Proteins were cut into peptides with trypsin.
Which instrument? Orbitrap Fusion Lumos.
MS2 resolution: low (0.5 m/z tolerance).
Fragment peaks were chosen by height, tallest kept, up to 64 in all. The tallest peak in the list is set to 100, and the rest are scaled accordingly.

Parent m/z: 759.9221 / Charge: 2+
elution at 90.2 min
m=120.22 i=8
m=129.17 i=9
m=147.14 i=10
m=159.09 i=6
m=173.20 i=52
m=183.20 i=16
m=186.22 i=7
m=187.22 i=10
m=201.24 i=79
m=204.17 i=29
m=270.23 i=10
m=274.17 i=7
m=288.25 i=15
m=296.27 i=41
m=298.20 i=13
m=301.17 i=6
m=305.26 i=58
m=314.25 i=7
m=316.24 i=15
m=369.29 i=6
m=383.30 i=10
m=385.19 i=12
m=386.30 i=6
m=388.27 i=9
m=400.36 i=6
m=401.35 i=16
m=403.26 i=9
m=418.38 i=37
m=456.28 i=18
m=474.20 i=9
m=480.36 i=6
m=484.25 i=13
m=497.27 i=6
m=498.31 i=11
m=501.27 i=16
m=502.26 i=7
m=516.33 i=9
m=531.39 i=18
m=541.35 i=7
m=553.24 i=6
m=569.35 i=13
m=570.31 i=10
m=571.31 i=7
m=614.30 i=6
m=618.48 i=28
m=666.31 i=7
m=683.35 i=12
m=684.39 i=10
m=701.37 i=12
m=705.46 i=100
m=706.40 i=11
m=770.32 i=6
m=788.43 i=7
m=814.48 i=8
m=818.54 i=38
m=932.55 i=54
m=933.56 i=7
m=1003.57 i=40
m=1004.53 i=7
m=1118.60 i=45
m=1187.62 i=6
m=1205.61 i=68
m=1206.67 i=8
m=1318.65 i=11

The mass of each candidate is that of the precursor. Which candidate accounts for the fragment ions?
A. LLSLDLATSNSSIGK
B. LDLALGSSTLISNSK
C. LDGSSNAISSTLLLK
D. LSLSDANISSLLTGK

Final answer: D, LSLSDANISSLLTGK. The number of matched b and y ions is 4 for A, 2 for B, 2 for C and 20 for D.

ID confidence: firm
Ion assignments:
ion	m/z
y1-H2O	129.17
y1	147.14
a2	173.20
b2-H2O	183.20
y2-H2O	186.22
y2-NH3	187.22
b2	201.24
y2	204.17
y3-NH3	288.25
b3-H2O	296.27
y3	305.26
b3	314.25
b4-H2O	383.30
y4-H2O	400.36
b4	401.35
y4	418.38
b5-H2O	498.31
b5	516.33
y5	531.39
b6-H2O	569.35
y6	618.48
b7-H2O	683.35
b7	701.37
y7	705.46
y7 isotope	706.40
b8	814.48
y8	818.54
y9	932.55
y9 isotope	933.56
y10	1003.57
y10 isotope	1004.53
y11	1118.60
y12-H2O	1187.62
y12	1205.61
y12 isotope	1206.67
y13	1318.65